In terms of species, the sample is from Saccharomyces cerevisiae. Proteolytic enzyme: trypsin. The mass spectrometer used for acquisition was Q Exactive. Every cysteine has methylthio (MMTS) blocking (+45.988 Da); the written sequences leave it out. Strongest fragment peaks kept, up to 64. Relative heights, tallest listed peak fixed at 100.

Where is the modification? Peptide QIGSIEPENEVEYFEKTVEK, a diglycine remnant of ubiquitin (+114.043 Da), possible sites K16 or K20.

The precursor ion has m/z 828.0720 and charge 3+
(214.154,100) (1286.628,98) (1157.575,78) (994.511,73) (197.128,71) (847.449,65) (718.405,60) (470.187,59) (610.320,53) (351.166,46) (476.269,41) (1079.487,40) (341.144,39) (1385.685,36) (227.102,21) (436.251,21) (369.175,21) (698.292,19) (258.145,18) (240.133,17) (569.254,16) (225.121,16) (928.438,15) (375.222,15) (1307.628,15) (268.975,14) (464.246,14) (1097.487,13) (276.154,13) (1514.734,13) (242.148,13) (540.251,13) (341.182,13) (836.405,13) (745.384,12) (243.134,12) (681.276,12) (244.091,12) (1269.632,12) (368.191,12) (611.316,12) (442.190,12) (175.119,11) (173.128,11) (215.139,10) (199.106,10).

So it is K16: QIGSIEPENEVEYFEK(gg)TVEK. Compatible with y2 at 276.154, y3 at 375.222 and y4 at 476.269: K16. Not compatible: K20.

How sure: 0.90
Fragment annotation: 199.106 int EP-28, 214.154 a2, 215.139 int IE-28, 225.121 b2-17, 227.102 int EP, 242.148 b2, 243.134 int IE, 244.091 int EN, 258.145 y2-18, 276.154 y2, 341.144 int PEN, 368.191 b4-18, 369.175 b4-17, 375.222 y3, 470.187 int EPEN, 476.269 y4, 569.254 int PENEV, 610.320 b6-18, 698.292 int PENEVE, 718.405 y5, 836.405 b8-18, 847.449 y6, 994.511 y7, 1079.487 b10-18, 1157.575 y8, 1286.628 y9, 1385.685 y10, 1514.734 y11